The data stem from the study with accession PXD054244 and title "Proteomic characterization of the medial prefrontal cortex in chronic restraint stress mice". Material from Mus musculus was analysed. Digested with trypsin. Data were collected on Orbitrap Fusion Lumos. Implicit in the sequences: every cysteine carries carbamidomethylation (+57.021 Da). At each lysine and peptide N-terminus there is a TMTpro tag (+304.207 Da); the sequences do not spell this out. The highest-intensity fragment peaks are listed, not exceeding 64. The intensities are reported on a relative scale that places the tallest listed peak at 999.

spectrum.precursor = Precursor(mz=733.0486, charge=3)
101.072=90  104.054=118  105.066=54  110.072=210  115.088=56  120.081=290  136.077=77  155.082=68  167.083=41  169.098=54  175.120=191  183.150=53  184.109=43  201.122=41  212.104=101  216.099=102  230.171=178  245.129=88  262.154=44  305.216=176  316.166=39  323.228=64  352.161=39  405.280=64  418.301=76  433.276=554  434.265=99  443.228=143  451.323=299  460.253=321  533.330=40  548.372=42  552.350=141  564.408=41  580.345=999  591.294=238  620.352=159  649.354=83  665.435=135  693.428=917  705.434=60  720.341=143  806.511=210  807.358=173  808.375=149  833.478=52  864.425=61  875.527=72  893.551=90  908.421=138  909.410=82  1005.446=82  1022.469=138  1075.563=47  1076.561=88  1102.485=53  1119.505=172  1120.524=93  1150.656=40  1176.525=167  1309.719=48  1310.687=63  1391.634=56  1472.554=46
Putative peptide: QFIISQGPNTSEMPTSR - 0.99
PTMs: only the fixed ones | Formula: C88[13C]7H154N24[15N]2O31S | Precursor mass error: +3.2 ppm | Matched intensity: 72% | Cleavages seen: 15 of 16 | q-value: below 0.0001 | Protein match: Melanoma-associated antigen E1 (Magee1, Q6PCZ4) | Location: 83-99 | Species: Mus musculus | Precursor neutral mass: 2196.124 Da | Residues whose order the peaks leave open: P14-T15
Peak annotations:
580.345: b2
693.428: b3
433.276: b1
460.253: y4
120.081: Imm-F
591.294: y5
806.511: b4
175.120: y1
305.216: tag ion
807.358: y7
1119.505: y10
1176.525: y11
443.228: y4-NH3
720.341: y6
552.350: a2
1022.469: y9
908.421: y8
665.435: a3
104.054: Imm-M
216.099: SQ internal
212.104: PN internal
893.551: b5
101.072: Imm-Q
245.129: y2-NH3
1005.446: y9-NH3
875.527: b5-H2O
155.082: GP internal
405.280: a1
1391.634: y13
1102.485: y10-NH3
262.154: y2
184.109: PN-CO internal
201.122: IS internal
352.161: y6-NH3^2+